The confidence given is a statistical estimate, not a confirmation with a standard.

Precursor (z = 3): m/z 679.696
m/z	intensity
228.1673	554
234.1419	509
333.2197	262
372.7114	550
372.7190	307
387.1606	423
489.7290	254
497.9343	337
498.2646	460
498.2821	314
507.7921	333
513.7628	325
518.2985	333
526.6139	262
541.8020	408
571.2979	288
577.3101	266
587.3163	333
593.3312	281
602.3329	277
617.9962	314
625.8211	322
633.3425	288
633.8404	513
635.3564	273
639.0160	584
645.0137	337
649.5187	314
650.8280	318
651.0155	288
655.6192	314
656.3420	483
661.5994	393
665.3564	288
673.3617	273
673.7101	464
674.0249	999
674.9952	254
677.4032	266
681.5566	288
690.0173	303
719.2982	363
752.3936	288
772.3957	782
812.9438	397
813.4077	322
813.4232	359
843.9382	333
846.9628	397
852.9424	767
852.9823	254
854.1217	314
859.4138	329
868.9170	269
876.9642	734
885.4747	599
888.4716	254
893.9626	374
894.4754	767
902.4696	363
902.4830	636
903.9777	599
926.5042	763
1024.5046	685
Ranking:
1. GQVKSSGQLKSGGSAFGQVKS 99%
Formula: C86H145N27O30 | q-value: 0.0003 | Precursor neutral mass: 2036.066 Da
Peak annotations: 234.1419 is y2, 333.2197 is y3, 498.2821 is b10-H2O²⁺, 518.2985 is y5, 541.8020 is b11-H2O²⁺, 587.3163 is b6, 633.3425 is y13²⁺, 665.3564 is y6, 674.0249 is precursor-NH3³⁺, 772.3957 is b8, 843.9382 is b18-H2O²⁺, 852.9424 is b18²⁺, 876.9642 is y18²⁺, 885.4747 is b9, 893.9626 is b19-NH3²⁺, 902.4696 is b19²⁺, 926.5042 is y19²⁺, 1024.5046 is y11

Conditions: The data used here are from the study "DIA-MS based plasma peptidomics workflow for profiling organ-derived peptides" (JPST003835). Organism: Mus musculus. The study builds a DIA-MS peptidomics workflow for mouse plasma, using organ-derived peptides to make empirical spectral libraries. Peptide extracts from plasma and eleven organs were acquired by DDA and DIA, used to build libraries, and then applied to plasma DIA data. Proteolytic digestion was not part of the sample preparation. Acquisition was done on timsTOF HT.